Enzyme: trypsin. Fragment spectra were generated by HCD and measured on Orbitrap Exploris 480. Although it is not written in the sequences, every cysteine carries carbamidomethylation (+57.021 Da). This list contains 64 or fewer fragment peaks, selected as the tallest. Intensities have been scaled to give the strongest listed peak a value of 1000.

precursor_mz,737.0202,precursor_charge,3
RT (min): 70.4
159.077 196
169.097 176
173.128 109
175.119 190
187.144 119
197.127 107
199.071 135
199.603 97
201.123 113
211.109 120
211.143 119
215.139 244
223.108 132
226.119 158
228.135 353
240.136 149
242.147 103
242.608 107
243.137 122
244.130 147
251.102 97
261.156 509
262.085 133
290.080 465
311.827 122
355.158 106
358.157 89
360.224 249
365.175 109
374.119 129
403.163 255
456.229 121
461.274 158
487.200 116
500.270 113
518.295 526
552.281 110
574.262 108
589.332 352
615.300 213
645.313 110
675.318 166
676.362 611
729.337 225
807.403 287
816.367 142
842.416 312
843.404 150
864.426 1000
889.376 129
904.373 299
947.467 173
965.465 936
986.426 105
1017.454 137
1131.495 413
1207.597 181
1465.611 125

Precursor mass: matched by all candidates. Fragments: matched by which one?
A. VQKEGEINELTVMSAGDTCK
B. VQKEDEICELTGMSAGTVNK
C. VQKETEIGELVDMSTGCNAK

Final answer: B, VQKEDEICELTGMSAGTVNK. The b and y ions that match come to 2 for A, 16 for B and 2 for C.

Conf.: almost certain, 99%
Annotated peaks: 261.156: y2; 360.224: y3; 461.274: y4; 518.295: y5; 589.332: y6; 676.362: y7; 807.403: y8; 864.426: y9; 965.465: y10; 1207.597: y12; 228.135: b2; 243.137: b4^2; 729.337: b6; 365.175: b6^2; 842.416: b7; 1131.495: b9; 244.130: y2-NH3; 947.467: y10-H2O; 675.318: y13-H2O^2; 211.109: b2-NH3; 159.077: int. TG; 173.128: int. TV-CO; 187.144: int. LT-CO; 197.127: int. LT-H2O; 201.123: int. TV; 215.139: int. LT; 262.085: int. CE-CO; 290.080: int. CE; 374.119: int. EDE; 403.163: int. EIC; 487.200: int. EDEI